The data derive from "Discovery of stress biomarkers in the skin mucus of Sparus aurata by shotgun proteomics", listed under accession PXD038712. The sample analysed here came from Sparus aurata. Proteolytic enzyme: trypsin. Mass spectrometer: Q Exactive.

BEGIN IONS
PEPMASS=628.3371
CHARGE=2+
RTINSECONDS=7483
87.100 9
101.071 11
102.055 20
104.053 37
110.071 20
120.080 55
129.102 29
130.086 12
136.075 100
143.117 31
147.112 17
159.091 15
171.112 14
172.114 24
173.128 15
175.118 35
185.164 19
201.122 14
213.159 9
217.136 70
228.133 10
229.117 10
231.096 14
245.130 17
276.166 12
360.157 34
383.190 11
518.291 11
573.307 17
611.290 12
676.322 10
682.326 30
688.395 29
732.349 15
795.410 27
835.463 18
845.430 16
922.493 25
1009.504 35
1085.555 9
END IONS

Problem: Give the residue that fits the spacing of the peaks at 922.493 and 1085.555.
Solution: gap=163.062; residue=tyrosine (Y); residue mass=163.063

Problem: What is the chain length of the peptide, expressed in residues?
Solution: 11 residues.

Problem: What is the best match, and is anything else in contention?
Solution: GLYSFGLLETR 0.99

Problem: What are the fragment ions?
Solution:
ion	m/z
imm. E	102.055
imm. F	120.080
imm. Y	136.075
a2	143.117
b2	171.112
y1	175.118
y2	276.166
y4	518.291
y6	688.395
y7	835.463
y8	922.493
y9	1085.555
Another precursor seems to contribute: MIDVIAYSWR [z=2] - b2 245.130, b3 360.157, y4 611.290, y5 682.326, y6 795.410, y8 1009.504